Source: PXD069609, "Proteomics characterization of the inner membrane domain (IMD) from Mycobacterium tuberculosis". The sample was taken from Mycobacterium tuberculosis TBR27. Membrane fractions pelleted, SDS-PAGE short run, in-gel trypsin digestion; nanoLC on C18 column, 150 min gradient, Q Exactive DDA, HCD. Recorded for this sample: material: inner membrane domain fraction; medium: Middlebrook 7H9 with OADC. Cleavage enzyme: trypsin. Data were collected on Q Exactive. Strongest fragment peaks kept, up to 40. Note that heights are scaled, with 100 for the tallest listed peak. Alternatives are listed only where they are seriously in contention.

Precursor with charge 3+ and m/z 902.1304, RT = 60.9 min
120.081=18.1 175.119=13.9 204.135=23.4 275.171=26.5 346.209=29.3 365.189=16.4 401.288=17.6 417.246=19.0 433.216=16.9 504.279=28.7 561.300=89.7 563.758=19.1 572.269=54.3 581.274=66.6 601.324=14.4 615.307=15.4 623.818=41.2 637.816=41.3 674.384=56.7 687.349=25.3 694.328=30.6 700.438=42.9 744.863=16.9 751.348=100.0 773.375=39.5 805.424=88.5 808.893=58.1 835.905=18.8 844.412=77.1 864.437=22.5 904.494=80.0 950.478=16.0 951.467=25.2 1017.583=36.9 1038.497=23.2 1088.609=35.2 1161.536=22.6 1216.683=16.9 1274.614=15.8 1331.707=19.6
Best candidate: INHVHTGGNSSGIVDGAALVMIGSAAAGK, probability 0.99
Calculated monoisotopic mass: 2703.3762 Da
Share of listed intensity explained: 73%
Bond coverage: 19 of 28
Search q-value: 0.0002
From protein: Putative acyltransferase Rv0859 (fadA, O53871)
Location: 248-276
Measured neutral mass: 2703.369 Da
Stretches of unproven order: N2-H3, V4-H5, T6-G12, G28-K29
Explained peaks: y2 (204.135) | y3 (275.171) | y4 (346.209) | y5 (417.246) | y6 (504.279) | y7 (561.300) | y8 (674.384) | y9 (805.424) | y10 (904.494) | y11 (1017.583) | y12 (1088.609) | y14 (1216.683) | y15 (1331.707) | y28^3 (864.437) | b3 (365.189) | b5 (601.324) | b12 (1161.536) | b12^2 (581.274) | b13 (1274.614) | b13^2 (637.816) | b14^2 (687.349) | b15^2 (744.863) | b16^2 (773.375) | b17^2 (808.893) | b18^2 (844.412) | b12-H2O^2 (572.269) | b18-NH3^2 (835.905)